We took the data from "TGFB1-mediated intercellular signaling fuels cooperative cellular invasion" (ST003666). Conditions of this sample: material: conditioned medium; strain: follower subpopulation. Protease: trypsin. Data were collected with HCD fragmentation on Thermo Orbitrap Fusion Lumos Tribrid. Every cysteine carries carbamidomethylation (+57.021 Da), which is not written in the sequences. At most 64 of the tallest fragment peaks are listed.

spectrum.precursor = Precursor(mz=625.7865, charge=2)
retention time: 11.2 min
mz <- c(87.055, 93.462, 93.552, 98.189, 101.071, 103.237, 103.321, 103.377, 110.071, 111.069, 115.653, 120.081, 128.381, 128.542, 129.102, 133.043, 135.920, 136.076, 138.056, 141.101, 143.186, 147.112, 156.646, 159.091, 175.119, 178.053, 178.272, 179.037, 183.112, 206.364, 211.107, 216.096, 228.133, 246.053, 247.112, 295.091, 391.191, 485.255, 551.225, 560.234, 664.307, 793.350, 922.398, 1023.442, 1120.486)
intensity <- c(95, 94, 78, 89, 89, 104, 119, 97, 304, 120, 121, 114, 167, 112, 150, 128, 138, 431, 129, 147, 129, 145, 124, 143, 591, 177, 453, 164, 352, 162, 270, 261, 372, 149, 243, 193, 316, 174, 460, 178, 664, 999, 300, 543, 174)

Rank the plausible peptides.
* INTEELCSER (confident, 99%)

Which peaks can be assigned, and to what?
y6 at 793.350, y5 at 664.307, y1 at 175.119, y8 at 1023.442, y4 at 551.225, b2 at 228.133, y3 at 391.191, y7 at 922.398, b2-NH3 at 211.107, internal NT at 216.096, y9-H2O^2 at 560.234, imm C(cam) at 133.043, imm N at 87.055

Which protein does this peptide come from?
Cysteine-rich motor neuron 1 protein (CRIM1, Q9NZV1), residues 499 to 508.

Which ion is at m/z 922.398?
mz=922.398; ion=y7; description=the last 7 residues (EELCSER), charge 1+

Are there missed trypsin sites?
None were missed.